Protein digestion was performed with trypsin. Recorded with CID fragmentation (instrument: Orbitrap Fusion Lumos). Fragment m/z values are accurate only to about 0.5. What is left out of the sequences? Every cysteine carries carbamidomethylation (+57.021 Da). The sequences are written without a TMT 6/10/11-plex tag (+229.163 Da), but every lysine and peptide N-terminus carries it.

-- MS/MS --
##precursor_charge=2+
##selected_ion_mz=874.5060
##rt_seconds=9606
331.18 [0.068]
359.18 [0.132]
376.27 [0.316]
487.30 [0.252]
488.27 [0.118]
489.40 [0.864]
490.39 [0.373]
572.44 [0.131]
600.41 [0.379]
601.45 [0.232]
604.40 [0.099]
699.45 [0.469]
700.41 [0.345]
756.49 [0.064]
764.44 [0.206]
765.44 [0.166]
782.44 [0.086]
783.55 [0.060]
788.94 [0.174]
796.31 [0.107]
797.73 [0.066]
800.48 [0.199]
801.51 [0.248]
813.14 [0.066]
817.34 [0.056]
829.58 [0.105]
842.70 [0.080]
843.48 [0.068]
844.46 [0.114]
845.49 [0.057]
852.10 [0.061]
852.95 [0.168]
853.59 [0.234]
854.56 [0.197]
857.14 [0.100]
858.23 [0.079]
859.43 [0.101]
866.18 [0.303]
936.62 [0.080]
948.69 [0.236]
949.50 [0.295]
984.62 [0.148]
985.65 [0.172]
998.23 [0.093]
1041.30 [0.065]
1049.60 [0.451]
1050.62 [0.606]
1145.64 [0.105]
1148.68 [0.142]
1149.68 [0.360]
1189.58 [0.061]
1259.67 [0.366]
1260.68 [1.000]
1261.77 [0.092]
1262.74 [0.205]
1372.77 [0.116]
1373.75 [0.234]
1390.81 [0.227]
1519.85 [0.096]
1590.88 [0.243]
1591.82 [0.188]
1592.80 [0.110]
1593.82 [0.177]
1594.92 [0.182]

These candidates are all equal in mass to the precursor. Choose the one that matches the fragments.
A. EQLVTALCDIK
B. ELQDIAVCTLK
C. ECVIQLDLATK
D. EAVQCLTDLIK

Answer: A
The counts of b and y ions that match are 16 for A, 8 for B, 4 for C and 6 for D.

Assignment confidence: high
Peak assignments: 376.27 -> y1; 489.40 -> y2; 604.40 -> y3; 764.44 -> y4; 948.69 -> y6; 1049.60 -> y7; 1148.68 -> y8; 1261.77 -> y9; 359.18 -> b1; 487.30 -> b2; 600.41 -> b3; 699.45 -> b4; 800.48 -> b5; 984.62 -> b7; 1259.67 -> b9; 1372.77 -> b10; 859.43 -> y5-H2O; 782.44 -> b5-H2O; 853.59 -> b6-H2O; 331.18 -> a1; 572.44 -> a3; 490.39 -> y2 13C